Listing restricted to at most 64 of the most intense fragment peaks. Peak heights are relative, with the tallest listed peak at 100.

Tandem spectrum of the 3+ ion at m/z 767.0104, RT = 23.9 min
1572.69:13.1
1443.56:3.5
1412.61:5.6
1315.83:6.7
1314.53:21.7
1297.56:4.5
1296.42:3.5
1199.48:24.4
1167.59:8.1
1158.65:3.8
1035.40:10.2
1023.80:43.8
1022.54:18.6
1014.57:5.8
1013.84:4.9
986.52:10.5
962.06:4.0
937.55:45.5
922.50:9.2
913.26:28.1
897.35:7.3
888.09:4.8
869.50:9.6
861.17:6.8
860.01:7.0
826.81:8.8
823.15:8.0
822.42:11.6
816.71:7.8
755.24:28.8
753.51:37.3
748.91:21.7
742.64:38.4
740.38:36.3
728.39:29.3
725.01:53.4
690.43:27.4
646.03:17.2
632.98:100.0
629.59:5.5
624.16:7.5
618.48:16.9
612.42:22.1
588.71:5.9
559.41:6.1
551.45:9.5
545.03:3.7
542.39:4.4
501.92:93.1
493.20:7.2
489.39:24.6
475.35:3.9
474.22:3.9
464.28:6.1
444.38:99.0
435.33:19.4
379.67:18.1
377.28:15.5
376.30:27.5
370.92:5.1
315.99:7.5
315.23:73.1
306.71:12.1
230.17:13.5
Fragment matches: 376.30 -> y1 | 629.59 -> y3 | 315.23 -> y3(2+) | 379.67 -> y4(2+) | 444.38 -> y5(2+) | 501.92 -> y6(2+) | 559.41 -> y7(2+) | 632.98 -> y8(2+) | 690.43 -> y9(2+) | 962.06 -> y14(2+) | 464.28 -> b2 | 551.45 -> b3 | 753.51 -> b5 | 1035.40 -> b7 | 1297.56 -> b9 | 1412.61 -> b10 | 612.42 -> y3-17 | 740.38 -> y4-18 | 725.01 -> y10-98(2+) | 937.55 -> b7-98 | 1199.48 -> b9-98 | 1314.53 -> b10-98 | 1443.56 -> b11-98 | 1572.69 -> b12-98 | 826.81 -> b12-18(2+) | 822.42 -> b6-98 or y11-18(2+) | 869.50 -> y5-18 or y13-98(2+) | 913.26 -> b14-98(2+) or y14-98(2+)
Leading candidate: [TMT6plex]-FSSSDS[Phospho]DFDDEEPRK[TMT6plex]
Conf.: probable
Runners-up: [TMT6plex]-FSSS[Phospho]DSDFDDEEPRK[TMT6plex] (unlikely)
Modifications: a TMT 6/10/11-plex tag on the N-terminus, phosphorylation on S6 and a TMT 6/10/11-plex tag on K15; Monoisotopic mass: 2298.0095 Da; Precursor mass error: -0.1 ppm; Share of listed intensity explained: 65%; Protein match: F-BAR domain only protein 1 (FCHO1, O14526); Species: Homo sapiens; Order taken from the database: S4-D5, P13-R14

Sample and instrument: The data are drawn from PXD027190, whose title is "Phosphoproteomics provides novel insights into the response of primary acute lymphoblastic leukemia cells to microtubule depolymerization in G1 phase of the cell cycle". Origin (species): Homo sapiens. The sample: strain: ALL-5 primary acute lymphoblastic leukemia cells; material: cells (G1 phase, elutriated); health: acute lymphoblastic leukemia; medium: Iscove's Modified Dulbecco's Medium with supplements; extract: phosphopeptide enriched (TiO2 and Fe-NTA). The protease here was trypsin. The experiment used Orbitrap Fusion Lumos as its mass spectrometer. Fragment m/z values are accurate only to about 0.5.